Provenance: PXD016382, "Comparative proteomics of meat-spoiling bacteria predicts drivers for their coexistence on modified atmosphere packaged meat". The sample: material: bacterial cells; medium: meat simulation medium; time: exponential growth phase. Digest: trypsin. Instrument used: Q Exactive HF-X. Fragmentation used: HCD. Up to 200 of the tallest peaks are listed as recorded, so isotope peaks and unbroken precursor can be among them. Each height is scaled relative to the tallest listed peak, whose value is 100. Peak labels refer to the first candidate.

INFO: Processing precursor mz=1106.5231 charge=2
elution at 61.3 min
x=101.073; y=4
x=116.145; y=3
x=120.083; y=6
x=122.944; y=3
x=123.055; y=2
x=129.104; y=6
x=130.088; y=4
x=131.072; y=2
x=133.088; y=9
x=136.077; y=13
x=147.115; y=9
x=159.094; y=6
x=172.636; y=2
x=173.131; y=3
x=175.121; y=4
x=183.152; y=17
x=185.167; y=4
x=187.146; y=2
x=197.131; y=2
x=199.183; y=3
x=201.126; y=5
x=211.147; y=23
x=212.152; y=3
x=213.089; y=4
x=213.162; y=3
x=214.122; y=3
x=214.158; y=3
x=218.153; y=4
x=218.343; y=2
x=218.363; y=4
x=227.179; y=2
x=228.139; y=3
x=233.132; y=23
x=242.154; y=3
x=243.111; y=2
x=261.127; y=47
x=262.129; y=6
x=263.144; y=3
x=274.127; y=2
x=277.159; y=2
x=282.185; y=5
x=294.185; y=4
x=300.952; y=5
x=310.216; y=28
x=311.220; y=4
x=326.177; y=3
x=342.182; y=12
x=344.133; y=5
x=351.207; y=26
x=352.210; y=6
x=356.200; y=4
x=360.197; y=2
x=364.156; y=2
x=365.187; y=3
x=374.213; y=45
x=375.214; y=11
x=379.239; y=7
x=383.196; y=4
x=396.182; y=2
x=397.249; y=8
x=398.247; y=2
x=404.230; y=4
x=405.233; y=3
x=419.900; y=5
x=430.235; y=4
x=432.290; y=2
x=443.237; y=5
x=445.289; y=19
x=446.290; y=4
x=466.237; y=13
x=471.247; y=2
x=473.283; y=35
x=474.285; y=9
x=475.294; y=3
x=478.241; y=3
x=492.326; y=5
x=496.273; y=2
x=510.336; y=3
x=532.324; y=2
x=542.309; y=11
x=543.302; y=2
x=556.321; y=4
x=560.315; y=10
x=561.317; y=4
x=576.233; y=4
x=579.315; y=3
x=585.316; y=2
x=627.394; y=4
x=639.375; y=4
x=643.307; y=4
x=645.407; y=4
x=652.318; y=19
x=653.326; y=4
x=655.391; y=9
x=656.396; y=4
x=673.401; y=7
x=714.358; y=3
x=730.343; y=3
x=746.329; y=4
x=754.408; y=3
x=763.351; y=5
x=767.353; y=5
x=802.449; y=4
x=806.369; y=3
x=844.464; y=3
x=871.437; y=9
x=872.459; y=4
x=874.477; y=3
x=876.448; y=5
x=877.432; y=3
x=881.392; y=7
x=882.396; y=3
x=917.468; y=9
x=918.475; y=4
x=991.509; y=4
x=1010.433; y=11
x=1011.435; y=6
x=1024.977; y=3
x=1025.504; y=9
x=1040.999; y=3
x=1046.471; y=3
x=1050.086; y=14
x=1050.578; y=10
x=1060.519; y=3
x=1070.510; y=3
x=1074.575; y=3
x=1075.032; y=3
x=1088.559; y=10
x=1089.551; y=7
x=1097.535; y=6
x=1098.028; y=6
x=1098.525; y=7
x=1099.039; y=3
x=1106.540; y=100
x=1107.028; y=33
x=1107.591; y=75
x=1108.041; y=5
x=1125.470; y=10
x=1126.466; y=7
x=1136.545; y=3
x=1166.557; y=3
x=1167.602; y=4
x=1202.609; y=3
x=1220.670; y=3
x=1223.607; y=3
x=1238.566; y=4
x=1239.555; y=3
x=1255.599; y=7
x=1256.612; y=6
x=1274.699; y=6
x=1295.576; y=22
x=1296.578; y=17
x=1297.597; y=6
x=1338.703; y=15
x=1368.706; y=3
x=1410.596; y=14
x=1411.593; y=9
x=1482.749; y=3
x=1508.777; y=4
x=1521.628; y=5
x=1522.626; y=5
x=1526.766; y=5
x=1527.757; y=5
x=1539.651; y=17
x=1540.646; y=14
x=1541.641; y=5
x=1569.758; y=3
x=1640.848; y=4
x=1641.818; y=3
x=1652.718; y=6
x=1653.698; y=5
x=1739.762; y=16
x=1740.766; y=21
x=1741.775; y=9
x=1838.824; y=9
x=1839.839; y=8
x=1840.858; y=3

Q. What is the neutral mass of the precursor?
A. 2211.032 Da; that is (m/z − 1.00728) times 2.

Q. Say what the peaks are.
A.
147.115 → y1
294.185 → y2
351.207 → y3
466.237 → y4
652.318 → y5
767.353 → y6
881.392 → y7
1010.433 → y8
1125.470 → y9
1295.576 → y11
1410.596 → y12
1539.651 → y13
1652.718 → y14
1739.762 → y15
1838.824 → y16
1024.977 → y18++
261.127 → b2
374.213 → b3
473.283 → b4
560.315 → b5
673.401 → b6
802.449 → b7
917.468 → b8
1202.609 → b11
129.104 → y1-H2O
130.088 → y1-NH3
277.159 → y2-NH3
1521.628 → y13-H2O
356.200 → b3-H2O
542.309 → b5-H2O
655.391 → b6-H2O
233.132 → a2
445.289 → a4
532.324 → a5
645.407 → a6
173.131 → internal SI-CO
183.152 → internal PI-CO
185.167 → internal IV-CO
201.126 → internal SI
211.147 → internal PI
213.162 → internal IV
310.216 → internal PIV
397.249 → internal PIVS
510.336 → internal PIVSI
120.083 → imm. F
136.077 → imm. Y
159.094 → imm. W
212.152 → internal PI 13C
262.129 → b2 13C
311.220 → internal PIV 13C
352.210 → y3 13C
375.214 → b3 13C
446.290 → a4 13C
474.285 → b4 13C
561.317 → b5 13C
653.326 → y5 13C
656.396 → b6-H2O 13C
882.396 → y7 13C
918.475 → b8 13C
1011.435 → y8 13C
1126.466 → y9 13C
1296.578 → y11 13C
1411.593 → y12 13C
1522.626 → y13-H2O 13C
1540.646 → y13 13C
1541.641 → y13 13C2
1740.766 → y15 13C
1741.775 → y15 13C2
1839.839 → y16 13C
1840.858 → y16 13C2

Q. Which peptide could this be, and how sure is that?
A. YPIVSIEDGLDENDWDGFK
Estimated confidence: 99%

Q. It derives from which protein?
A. Enolase (eno, A0A1D2K5L8, Brochothrix thermosphacta), residues 282 to 300.